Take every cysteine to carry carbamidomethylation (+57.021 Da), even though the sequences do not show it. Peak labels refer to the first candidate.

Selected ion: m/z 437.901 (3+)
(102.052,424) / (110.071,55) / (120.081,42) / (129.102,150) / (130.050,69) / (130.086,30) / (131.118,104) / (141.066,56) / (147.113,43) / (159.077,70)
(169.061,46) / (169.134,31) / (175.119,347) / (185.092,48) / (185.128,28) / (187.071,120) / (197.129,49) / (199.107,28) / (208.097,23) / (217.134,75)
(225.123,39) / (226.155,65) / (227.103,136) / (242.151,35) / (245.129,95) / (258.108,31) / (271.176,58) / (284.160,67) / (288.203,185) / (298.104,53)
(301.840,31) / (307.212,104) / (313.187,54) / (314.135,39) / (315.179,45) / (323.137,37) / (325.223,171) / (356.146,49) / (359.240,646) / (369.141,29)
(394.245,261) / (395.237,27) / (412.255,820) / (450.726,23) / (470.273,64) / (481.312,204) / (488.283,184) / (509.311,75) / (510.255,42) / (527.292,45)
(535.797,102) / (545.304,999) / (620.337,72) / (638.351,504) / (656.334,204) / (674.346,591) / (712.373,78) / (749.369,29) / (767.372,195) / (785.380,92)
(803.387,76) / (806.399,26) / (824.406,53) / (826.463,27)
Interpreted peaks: y(1) 175.119, y(3) 359.240, y(4)-18 470.273, y(4) 488.283, y(5)-18 527.292, y(5) 545.304, b(7)-18 749.369, b(8)-18 806.399, b(8) 824.406
Likeliest peptide: VNPGVNWGELAR
Certainty: 0.75
Close rivals: VNPGVNWGEALR (0.05); anything else (0.20)
These differ by one swap of neighbours.

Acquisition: The sample was sourced from Sordaria macrospora. Proteins were subjected to digestion with trypsin.